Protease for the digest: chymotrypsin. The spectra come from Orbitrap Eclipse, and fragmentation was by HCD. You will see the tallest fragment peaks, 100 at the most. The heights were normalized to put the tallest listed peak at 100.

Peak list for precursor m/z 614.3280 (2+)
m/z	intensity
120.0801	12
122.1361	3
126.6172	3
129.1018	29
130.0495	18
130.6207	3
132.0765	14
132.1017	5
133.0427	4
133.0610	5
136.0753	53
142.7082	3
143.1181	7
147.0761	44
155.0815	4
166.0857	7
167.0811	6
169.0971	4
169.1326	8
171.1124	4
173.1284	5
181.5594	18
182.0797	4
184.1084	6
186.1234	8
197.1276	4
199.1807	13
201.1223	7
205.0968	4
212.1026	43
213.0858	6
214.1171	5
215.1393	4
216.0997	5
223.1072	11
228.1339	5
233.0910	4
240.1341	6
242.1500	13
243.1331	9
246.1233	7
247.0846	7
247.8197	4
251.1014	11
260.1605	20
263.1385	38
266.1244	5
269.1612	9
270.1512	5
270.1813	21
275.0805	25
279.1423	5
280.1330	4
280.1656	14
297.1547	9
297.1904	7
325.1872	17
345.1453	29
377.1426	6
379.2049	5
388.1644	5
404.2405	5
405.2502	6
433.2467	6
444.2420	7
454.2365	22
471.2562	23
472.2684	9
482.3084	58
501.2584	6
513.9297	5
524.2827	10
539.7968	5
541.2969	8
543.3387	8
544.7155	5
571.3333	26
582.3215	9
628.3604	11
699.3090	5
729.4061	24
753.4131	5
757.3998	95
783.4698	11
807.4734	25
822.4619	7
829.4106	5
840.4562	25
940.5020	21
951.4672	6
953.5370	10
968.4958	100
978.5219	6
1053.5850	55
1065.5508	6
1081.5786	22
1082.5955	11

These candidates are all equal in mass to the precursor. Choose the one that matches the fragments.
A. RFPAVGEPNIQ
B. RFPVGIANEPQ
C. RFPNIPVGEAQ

(A)
Matches among the b and y ions: 11 for A, 3 for B and 4 for C.

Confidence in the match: 0.99
Peak labels: 147.0761 (y1+), 260.1605 (y2+), 471.2562 (y4+), 472.2684 (b4+), 571.3333 (b5+), 628.3604 (b6+), 757.3998 (b7+), 379.2049 (b7++), 968.4958 (b9+), 1081.5786 (b10+), 541.2969 (b10++), 130.0495 (y1-NH3+), 242.1500 (y2-H2O+), 243.1331 (y2-NH3+), 454.2365 (y4-NH3+), 951.4672 (b9-NH3+), 543.3387 (a5+), 729.4061 (a7+), 940.5020 (a9+), 1053.5850 (a10+), 228.1339 (int AVG), 325.1872 (int PNI), 120.0801 (imm. F)